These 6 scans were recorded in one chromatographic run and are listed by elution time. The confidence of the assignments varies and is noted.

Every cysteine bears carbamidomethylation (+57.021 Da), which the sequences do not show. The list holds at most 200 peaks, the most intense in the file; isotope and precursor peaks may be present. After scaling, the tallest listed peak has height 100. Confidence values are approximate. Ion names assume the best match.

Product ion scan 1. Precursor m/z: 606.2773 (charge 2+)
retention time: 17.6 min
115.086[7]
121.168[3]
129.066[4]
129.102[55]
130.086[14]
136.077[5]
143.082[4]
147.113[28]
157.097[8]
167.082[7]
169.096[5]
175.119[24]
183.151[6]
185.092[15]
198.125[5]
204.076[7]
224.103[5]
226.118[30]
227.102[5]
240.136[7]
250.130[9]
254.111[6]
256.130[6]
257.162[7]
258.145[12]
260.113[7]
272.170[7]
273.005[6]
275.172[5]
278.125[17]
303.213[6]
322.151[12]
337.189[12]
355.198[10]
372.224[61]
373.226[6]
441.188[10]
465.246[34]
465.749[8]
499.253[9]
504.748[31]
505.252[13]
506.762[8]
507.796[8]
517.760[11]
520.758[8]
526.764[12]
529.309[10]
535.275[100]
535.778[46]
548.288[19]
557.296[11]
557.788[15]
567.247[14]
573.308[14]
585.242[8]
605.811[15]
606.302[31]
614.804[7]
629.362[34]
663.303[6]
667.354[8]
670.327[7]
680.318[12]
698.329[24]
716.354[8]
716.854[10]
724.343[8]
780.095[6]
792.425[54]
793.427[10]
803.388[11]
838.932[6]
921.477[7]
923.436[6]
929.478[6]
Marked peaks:
  147.113 y_1 +K
  275.172 y_2 +Q
  372.224 y_3 +P
  629.362 y_6 +GSL
  792.425 y_7 +Y
  929.478 y_8 +H
  465.246 y_8^2
  129.102 y_1-18
  130.086 y_1-17
  257.162 y_2-18
  258.145 y_2-17
  355.198 y_3-17
  506.762 y_9-98^2
  185.092 b_2-98
  322.151 b_3-98
  136.077 Y immonium
  373.226 y_3 M+1
  465.749 y_8^2 M+1
  793.427 y_7 M+1
Call: TT(ph)HYGSLPQK, 70%; alternatively T(ph)THYGSLPQK, 30%
The site of the modification is ambiguous.

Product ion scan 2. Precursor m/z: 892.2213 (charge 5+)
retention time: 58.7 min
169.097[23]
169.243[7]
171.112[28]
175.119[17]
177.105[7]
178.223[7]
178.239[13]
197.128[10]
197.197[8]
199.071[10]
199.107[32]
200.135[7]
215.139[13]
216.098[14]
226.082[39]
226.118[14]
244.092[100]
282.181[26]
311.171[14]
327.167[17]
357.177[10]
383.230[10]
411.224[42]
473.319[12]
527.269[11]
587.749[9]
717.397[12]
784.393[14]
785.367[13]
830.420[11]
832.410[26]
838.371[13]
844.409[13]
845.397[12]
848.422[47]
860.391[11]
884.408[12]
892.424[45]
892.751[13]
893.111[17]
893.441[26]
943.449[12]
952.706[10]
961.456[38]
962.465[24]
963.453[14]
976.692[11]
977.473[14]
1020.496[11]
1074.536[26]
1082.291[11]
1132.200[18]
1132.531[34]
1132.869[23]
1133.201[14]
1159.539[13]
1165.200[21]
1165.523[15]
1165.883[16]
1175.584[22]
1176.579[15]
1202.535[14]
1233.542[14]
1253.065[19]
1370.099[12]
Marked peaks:
  175.119 y_1 +R
  473.319 y_4 +VKA
  717.397 y_6 +ED
  832.410 y_7 +D
  961.456 y_8 +E
  1074.536 y_9 +I
  1175.584 y_10 +T
  244.092 b_2 +EN
  357.177 b_3 +I
  943.449 y_8-18
  1253.065 y_23-17^2
  226.082 b_2-18
  216.098 a_2
  282.181 int(PAL)
  327.167 int(PQT)
  411.224 int(PALE)
  962.465 y_8 M+1
  1176.579 y_10 M+1
Call: ENIPT(ph)PALEPQTTVIHNPDGNKESTESSNTTIEDEDVKAR, 25%; alternatively ENIPTPALEPQTTVIHNPDGNKES(ph)TESSNTTIEDEDVKAR, 5%; alternatively ENIPTPALEPQTTVIHNPDGNKESTES(ph)SNTTIEDEDVKAR, 5%; alternatively ENIPTPALEPQTTVIHNPDGNKESTESS(ph)NTTIEDEDVKAR, 5%
The site of the modification is ambiguous.

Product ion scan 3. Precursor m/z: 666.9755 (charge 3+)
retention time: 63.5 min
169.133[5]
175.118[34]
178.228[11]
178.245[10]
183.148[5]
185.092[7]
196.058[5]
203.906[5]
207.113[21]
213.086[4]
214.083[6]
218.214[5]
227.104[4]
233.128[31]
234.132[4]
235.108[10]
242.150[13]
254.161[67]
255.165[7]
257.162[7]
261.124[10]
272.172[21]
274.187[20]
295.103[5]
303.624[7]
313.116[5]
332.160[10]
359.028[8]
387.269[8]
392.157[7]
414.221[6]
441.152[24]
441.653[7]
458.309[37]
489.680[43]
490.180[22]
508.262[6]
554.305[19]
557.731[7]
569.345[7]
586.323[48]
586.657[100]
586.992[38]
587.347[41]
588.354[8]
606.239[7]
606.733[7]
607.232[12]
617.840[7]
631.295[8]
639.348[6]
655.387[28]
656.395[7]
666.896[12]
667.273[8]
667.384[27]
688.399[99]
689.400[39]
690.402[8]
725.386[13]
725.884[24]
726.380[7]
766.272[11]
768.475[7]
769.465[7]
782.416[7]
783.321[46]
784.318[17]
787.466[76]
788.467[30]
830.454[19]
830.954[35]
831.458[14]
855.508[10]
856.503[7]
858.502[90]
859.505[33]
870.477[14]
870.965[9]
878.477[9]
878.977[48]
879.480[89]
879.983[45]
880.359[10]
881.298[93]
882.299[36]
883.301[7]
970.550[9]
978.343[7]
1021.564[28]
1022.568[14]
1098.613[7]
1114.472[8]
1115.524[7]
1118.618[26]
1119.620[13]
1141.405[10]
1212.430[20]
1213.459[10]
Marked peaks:
  175.118 y_1 +R
  274.187 y_2 +V
  387.269 y_3 +I
  458.309 y_4 +A
  587.347 y_5 +E
  688.399 y_6 +T
  787.466 y_7 +V
  858.502 y_8 +A
  1021.564 y_9 +Y
  1118.618 y_10 +P
  254.161 b_2 +RP
  606.239 b_5 +S(ph)AN
  303.624 b_5^2
  766.272 b_6 +C
  881.298 b_7 +D
  441.152 b_7^2
  978.343 b_8 +P
  489.680 b_8^2
  1141.405 b_9 +Y
  606.733 b_10^2 +A
  257.162 y_2-17
  569.345 y_5-18
  769.465 y_7-18
  508.262 b_5-98
  783.321 b_7-98
  392.157 b_7-98^2
  880.359 b_8-98
  1114.472 b_10-98
  557.731 b_10-98^2
  185.092 int(DP-28)
  207.113 int(YA-28)
  213.086 int(DP)
  233.128 int(PY-28)
  235.108 int(YA)
  261.124 int(PY)
  332.160 int(PYA)
  234.132 int(PY-28) M+1
  255.165 b_2 M+1
  441.653 b_7^2 M+1
  490.180 b_8^2 M+1
  588.354 y_5 M+1
  689.400 y_6 M+1
  690.402 y_6 M+2
  784.318 b_7-98 M+1
  788.467 y_7 M+1
  859.505 y_8 M+1
  882.299 b_7 M+1
  883.301 b_7 M+2
  1022.568 y_9 M+1
  1119.620 y_10 M+1
Call: RPS(ph)ANCDPYAVTEAIVR, 99%
Modified residues: phosphorylation on S3
Elemental formula: C81H132N25O30PS
Calculated monoisotopic mass: 1997.9030 Da
Share of listed intensity explained: 58%

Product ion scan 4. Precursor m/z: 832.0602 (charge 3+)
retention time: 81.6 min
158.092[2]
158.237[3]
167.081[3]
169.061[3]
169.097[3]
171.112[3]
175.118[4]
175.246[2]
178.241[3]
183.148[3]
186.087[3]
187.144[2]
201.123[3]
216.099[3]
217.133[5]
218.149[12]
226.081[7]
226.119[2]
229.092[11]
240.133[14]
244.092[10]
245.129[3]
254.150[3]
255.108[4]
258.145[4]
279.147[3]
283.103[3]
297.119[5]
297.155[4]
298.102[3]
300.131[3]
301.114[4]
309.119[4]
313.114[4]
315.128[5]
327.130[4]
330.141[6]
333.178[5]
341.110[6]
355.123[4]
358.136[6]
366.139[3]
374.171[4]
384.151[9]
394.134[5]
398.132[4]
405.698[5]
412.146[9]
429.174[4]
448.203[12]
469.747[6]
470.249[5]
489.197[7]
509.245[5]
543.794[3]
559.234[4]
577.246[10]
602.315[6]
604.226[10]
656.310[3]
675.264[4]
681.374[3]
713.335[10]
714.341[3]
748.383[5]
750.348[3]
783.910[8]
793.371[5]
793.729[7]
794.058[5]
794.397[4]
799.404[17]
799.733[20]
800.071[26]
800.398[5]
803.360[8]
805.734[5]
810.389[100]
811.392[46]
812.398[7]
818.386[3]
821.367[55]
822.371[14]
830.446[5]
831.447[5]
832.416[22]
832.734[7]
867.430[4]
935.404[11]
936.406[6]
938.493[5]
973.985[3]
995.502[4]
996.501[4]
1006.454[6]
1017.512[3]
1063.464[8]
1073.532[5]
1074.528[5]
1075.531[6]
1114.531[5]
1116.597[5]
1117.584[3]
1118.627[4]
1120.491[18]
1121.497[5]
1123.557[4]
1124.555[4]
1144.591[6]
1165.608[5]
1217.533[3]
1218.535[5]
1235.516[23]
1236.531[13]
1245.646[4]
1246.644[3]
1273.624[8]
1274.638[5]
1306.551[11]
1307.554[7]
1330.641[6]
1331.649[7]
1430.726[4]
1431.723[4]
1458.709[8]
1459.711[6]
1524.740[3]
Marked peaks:
  175.118 y_1 +R
  509.245 y_5
  656.310 y_6 +F
  713.335 y_7 +G
  810.389 y_8 +P
  405.698 y_8^2
  938.493 y_9 +K
  469.747 y_9^2
  1123.557 y_11 +GQ
  171.112 b_2 +GL
  258.145 b_3 +S
  158.092 y_1-17
  793.371 y_8-17
  818.386 y_16-98^2
  240.133 b_3-18
  830.446 b_8-98
  1073.532 b_10-98
  1144.591 b_11-98
  1273.624 b_12-98
  1330.641 b_13-98
  1458.709 b_14-98
  799.404 prec-98^3
  297.119 int(EGQ-18)
  315.128 int(EGQ)
  470.249 y_9^2 M+1
  714.341 y_7 M+1
  799.733 prec-98^3 M+1
  800.071 prec-98^3 M+2
  800.398 prec-98^3 M+3
  811.392 y_8 M+1
  812.398 y_8 M+2
  831.447 b_8-98 M+1
  1074.528 b_10-98 M+1
  1075.531 b_10-98 M+2
  1124.555 y_11 M+1
  1274.638 b_12-98 M+1
  1331.649 b_13-98 M+1
  1459.711 b_14-98 M+1
Call: GLSLSRFS(ph)WGAEGQKPGFGYGGR, 85%; alternatively GLSLS(ph)RFSWGAEGQKPGFGYGGR, 5%
The site of the modification is ambiguous.
Modified residues: phosphorylation on S8
Elemental formula: C109H161N32O34P
Calculated monoisotopic mass: 2493.1591 Da
Share of listed intensity explained: 41%

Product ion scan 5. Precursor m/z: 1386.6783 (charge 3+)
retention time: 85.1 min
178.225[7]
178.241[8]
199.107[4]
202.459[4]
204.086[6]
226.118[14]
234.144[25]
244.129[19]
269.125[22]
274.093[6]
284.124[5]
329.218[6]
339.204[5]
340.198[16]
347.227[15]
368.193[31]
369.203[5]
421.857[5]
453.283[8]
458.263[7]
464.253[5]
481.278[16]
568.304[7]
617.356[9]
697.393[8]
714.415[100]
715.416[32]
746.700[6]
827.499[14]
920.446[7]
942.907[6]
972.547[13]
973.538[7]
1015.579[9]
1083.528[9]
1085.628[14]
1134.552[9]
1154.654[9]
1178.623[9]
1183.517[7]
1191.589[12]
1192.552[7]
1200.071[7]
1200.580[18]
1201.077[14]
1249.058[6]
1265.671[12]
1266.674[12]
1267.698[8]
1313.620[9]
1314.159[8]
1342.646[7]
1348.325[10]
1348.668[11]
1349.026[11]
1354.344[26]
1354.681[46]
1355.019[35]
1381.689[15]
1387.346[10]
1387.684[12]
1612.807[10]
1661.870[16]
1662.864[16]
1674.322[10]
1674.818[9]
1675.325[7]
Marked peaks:
  234.144 y_2 +SK
  347.227 y_3 +I
  617.356 y_6 +GNV
  714.415 y_7 +P
  827.499 y_8 +L
  1015.579 y_10 +ST
  1178.623 y_11 +Y
  1265.671 y_12 +S
  1661.870 y_16
  244.129 b_3 +AAT
  458.263 b_5 +IT
  972.547 b_10
  1085.628 b_11 +I
  1249.058 b_23^2
  329.218 y_3-18
  697.393 y_7-17
  226.118 b_3-18
  339.204 b_4-18
  1154.654 b_12-98
  1200.071 b_23-98^2
  269.125 int(PGN)
  284.124 int(PEG)
  368.193 int(PGNV)
  481.278 int(PGNVI)
  568.304 int(PGNVIS)
  715.416 y_7 M+1
  1200.580 b_23-98^2 M+1
  1201.077 b_23-98^2 M+2
  1266.674 y_12 M+1
  1662.864 y_16 M+1
Call: AATITGTLSRIS(ph)LNDDEEEKGTNPEGLSYSTLPGNVISK, 70%; alternatively AATITGTLSRISLNDDEEEKGT(ph)NPEGLSYSTLPGNVISK, 15%
The site of the modification is ambiguous.

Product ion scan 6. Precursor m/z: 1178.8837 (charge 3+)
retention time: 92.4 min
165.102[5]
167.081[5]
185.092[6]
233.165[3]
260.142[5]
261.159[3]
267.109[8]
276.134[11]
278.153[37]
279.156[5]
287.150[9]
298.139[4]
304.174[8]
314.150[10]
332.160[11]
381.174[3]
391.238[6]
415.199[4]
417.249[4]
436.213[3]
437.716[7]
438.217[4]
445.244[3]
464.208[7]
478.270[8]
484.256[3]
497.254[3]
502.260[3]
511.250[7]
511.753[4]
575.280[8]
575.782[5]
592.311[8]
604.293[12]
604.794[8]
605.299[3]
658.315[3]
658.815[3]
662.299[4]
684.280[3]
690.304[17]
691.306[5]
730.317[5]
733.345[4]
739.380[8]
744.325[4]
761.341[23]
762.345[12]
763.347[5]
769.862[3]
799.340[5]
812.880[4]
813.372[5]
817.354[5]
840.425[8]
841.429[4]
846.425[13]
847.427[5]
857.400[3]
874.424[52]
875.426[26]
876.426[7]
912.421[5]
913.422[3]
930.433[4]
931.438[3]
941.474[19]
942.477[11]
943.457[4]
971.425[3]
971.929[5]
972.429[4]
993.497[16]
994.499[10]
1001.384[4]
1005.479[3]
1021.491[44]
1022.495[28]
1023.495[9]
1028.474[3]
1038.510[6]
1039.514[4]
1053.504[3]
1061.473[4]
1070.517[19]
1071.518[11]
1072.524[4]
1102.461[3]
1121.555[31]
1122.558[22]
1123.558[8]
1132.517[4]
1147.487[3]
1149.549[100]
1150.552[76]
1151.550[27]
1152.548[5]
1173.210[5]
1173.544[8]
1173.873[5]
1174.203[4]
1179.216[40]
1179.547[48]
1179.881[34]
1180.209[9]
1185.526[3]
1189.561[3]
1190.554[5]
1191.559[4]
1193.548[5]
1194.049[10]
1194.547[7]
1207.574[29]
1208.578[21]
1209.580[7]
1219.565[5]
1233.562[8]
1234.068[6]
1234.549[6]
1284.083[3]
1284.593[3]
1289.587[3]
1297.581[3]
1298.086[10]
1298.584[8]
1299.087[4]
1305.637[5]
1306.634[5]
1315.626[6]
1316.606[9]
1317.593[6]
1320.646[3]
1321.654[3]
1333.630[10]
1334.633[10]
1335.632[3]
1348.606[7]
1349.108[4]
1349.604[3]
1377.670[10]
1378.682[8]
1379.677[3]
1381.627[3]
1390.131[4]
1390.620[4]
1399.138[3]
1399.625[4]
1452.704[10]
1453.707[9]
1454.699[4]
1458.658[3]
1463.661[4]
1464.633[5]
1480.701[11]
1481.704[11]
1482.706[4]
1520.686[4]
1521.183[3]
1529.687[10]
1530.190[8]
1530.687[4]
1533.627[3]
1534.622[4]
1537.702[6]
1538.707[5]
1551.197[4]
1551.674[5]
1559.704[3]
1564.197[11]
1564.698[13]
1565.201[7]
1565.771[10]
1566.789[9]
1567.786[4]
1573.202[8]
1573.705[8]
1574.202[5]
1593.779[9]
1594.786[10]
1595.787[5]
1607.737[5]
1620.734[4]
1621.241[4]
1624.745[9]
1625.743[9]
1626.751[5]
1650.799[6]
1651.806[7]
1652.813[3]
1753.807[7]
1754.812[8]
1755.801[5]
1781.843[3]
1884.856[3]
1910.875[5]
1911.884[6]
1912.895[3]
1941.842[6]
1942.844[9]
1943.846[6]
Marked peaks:
  278.153 y_2 +MK
  391.238 y_3 +I
  478.270 y_4 +S
  592.311 y_5 +N
  739.380 y_6 +F
  840.425 y_7 +T
  941.474 y_8 +T
  1070.517 y_9 +E
  1207.574 y_10 +H
  604.293 y_10^2
  1320.646 y_11 +I
  1377.670 y_12 +G
  1537.702 y_13 +C
  1624.745 y_14 +S
  812.880 y_14^2
  1753.807 y_15 +E
  1884.856 y_16 +M
  1941.842 y_17 +G
  971.425 y_17^2
  1193.548 y_21^2
  304.174 b_2 +FR
  464.208 b_3 +C
  690.304 b_5 +PE
  761.341 b_6 +A
  381.174 b_6^2
  874.424 b_7 +L
  437.716 b_7^2
  1021.491 b_8 +F
  511.250 b_8^2
  1149.549 b_9 +Q
  575.280 b_9^2
  1333.630 b_11 +PS
  1480.701 b_12 +F
  1593.779 b_13 +L
  1650.799 b_14 +G
  1781.843 b_15 +M
  1910.875 b_16 +E
  1297.581 b_22^2
  260.142 y_2-18
  1053.504 y_9-17
  1189.561 y_10-18
  1190.554 y_10-17
  1520.686 y_13-17
  1607.737 y_14-17
  287.150 b_2-17
  744.325 b_6-17
  857.400 b_7-17
  1132.517 b_9-17
  1315.626 b_11-18
  1316.606 b_11-17
  658.315 b_11-18^2
  1463.661 b_12-17
  1390.131 b_24-17^2
  1564.197 b_27-17^2
  1620.734 b_28-17^2
  436.213 a_3
  733.345 a_6
  846.425 a_7
  993.497 a_8
  1121.555 a_9
  1305.637 a_11
  1452.704 a_12
  1173.210 prec-17^3
  167.081 int(PS-18)
  185.092 int(PS)
  233.165 int(LF-28)
  261.159 int(LF)
  267.109 int(HE)
  276.134 int(FQ)
  298.139 int(PEA)
  314.150 int(PSF-18)
  332.160 int(PSF)
  445.244 int(PSFL)
  279.156 y_2 M+1
  438.217 b_7^2 M+1
  511.753 b_8^2 M+1
  575.782 b_9^2 M+1
  604.794 y_10^2 M+1
  605.299 y_10^2 M+2
  658.815 b_11-18^2 M+1
  691.306 b_5 M+1
  762.345 b_6 M+1
  763.347 b_6 M+2
  841.429 y_7 M+1
  847.427 a_7 M+1
  875.426 b_7 M+1
  876.426 b_7 M+2
  942.477 y_8 M+1
  971.929 y_17^2 M+1
  972.429 y_17^2 M+2
  994.499 a_8 M+1
  1022.495 b_8 M+1
  1023.495 b_8 M+2
  1071.518 y_9 M+1
  1072.524 y_9 M+2
  1122.558 a_9 M+1
  1123.558 a_9 M+2
  1150.552 b_9 M+1
  1151.550 b_9 M+2
  1152.548 b_9 M+3
  1173.544 prec-17^3 M+1
  1173.873 prec-17^3 M+2
  1174.203 prec-17^3 M+3
  1191.559 y_10-17 M+1
  1194.049 y_21^2 M+1
  1194.547 y_21^2 M+2
  1208.578 y_10 M+1
  1209.580 y_10 M+2
  1306.634 a_11 M+1
  1321.654 y_11 M+1
  1334.633 b_11 M+1
  1335.632 b_11 M+2
  1378.682 y_12 M+1
  1379.677 y_12 M+2
  1453.707 a_12 M+1
  1454.699 a_12 M+2
  1481.704 b_12 M+1
  1482.706 b_12 M+2
  1538.707 y_13 M+1
  1564.698 b_27-17^2 M+1
  1565.201 b_27-17^2 M+2
  1594.786 b_13 M+1
  1595.787 b_13 M+2
  1621.241 b_28-17^2 M+1
  1625.743 y_14 M+1
  1626.751 y_14 M+2
  1651.806 b_14 M+1
  1652.813 b_14 M+2
  1754.812 y_15 M+1
  1755.801 y_15 M+2
  1911.884 b_16 M+1
  1912.895 b_16 M+2
  1942.844 y_17 M+1
  1943.846 y_17 M+2
Call: FRCPEALFQPSFLGMESCGIHETTFNSIMK, 99%
Modified residues: only the fixed ones
Elemental formula: C156H236N40O46S4
Calculated monoisotopic mass: 3533.6240 Da
Share of listed intensity explained: 76%

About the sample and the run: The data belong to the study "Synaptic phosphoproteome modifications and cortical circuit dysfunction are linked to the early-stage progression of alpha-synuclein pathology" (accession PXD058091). Sample origin: Mus musculus. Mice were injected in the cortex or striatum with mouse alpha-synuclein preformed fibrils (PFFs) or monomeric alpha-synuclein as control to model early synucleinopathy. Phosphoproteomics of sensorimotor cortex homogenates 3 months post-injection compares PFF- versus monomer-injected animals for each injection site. Sample details: strain: C57; material: sensorimotor cortex homogenate; treatment: alpha-synuclein preformed fibrils; time: 3 months post-injection; extract: phosphopeptide enrichment (PolyMAC). Protease used: trypsin. Which instrument and fragmentation? Orbitrap Fusion Lumos and HCD.